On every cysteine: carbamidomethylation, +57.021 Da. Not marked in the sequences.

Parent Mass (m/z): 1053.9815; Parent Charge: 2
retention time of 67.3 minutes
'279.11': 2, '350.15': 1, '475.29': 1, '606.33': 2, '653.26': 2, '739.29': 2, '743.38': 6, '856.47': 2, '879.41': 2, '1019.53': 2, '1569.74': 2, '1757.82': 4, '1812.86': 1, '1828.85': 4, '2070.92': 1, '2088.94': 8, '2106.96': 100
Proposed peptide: FMASTDSSNFYLHMSQLK 0.99
Modifications: none
Chemical formula: C93H139N23O29S2
Theoretical neutral mass: 2105.9550 Da
Bonds covered: 9 of 17
Protein: Ig-like domain-containing protein (A0A8C1S2T7)
Position in protein: 84-101
Order not shown by the fragments: F1-M2, S4-T5, S7-F10, S15-K18
Peak identities:
  475.29 y4
  606.33 y5
  743.38 y6
  856.47 y7
  1019.53 y8
  1569.74 y13
  1757.82 y15
  879.41 y15^2
  1828.85 y16
  279.11 b2
  350.15 b3
  653.26 b6
  2106.96 precursor

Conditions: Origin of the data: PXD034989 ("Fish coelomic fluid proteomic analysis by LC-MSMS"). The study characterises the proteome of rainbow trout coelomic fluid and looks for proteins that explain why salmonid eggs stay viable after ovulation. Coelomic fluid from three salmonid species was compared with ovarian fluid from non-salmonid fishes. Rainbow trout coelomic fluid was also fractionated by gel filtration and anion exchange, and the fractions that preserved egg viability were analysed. enzyme=trypsin. What were the spectra measured on? timsTOF Pro.